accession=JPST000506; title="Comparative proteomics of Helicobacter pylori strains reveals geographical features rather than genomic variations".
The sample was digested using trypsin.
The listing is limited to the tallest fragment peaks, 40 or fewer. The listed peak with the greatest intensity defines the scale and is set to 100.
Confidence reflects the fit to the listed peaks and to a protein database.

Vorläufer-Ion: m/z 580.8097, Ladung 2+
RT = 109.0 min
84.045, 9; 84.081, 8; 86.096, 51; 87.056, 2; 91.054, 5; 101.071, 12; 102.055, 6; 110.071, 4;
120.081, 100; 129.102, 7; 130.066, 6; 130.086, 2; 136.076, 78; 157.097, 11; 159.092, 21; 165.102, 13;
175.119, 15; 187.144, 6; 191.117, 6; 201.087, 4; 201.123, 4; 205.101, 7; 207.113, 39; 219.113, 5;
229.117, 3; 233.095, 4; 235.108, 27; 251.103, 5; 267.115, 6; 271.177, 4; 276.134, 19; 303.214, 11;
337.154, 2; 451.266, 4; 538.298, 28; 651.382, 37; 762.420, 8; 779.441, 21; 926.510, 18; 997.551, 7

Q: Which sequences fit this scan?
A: YAFQISYLR
Confidence: 99%

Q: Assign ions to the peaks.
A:
imm. Q-NH3	84.045
imm. L/I	86.096
imm. Q	101.071
imm. F	120.081
imm. Y	136.076
y1	175.119
internal AF-CO	191.117
internal IS	201.123
a2	207.113
internal AF	219.113
b2	235.108
internal SY	251.103
y2-NH3	271.177
internal FQ	276.134
y3	451.266
y4	538.298
y5	651.382
y6-NH3	762.420
y6	779.441
y7	926.510
y8	997.551

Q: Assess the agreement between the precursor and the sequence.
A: Computed m/z 580.8086, giving +1.9 ppm error.

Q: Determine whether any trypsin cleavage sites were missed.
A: The peptide contains none.

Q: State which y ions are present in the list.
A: y1, y3, y4, y5, y6, y7 and y8.

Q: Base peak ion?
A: m/z 120.081 = imm. F; the immonium ion of phenylalanine.